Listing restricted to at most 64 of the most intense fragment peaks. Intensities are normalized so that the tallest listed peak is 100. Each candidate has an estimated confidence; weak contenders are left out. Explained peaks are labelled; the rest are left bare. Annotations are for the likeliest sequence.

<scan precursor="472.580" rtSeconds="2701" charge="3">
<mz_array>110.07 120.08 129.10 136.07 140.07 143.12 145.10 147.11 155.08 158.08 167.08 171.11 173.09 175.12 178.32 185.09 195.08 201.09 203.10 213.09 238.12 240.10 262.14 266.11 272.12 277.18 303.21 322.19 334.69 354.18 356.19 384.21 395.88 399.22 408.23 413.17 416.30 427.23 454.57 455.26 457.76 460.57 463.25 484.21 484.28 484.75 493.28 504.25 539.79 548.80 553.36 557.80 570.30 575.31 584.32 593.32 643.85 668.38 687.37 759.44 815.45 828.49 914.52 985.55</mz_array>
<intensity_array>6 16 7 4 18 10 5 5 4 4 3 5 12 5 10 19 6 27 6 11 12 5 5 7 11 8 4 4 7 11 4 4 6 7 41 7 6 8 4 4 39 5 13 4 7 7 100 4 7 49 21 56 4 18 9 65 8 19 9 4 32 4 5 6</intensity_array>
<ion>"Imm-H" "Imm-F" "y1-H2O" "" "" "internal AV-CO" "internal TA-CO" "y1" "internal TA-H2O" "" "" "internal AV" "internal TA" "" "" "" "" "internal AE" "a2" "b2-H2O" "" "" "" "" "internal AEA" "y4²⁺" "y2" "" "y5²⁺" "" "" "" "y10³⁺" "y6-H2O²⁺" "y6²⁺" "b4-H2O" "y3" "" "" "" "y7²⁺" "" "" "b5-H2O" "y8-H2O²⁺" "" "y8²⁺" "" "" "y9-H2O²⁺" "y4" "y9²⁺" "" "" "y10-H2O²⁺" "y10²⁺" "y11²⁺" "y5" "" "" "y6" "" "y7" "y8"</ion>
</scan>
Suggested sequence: ETAEAVFDHLRK - almost certain
Modifications: none | Bonds covered: 11 of 11 | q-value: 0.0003 | Order not fixed by the main ion series: none

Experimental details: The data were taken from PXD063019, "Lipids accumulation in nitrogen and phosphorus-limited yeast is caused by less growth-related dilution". Species listed for the study: Yarrowia lipolytica and Rhodotorula toruloides. The digest was prepared with trypsin. Fragmentation was carried out by HCD.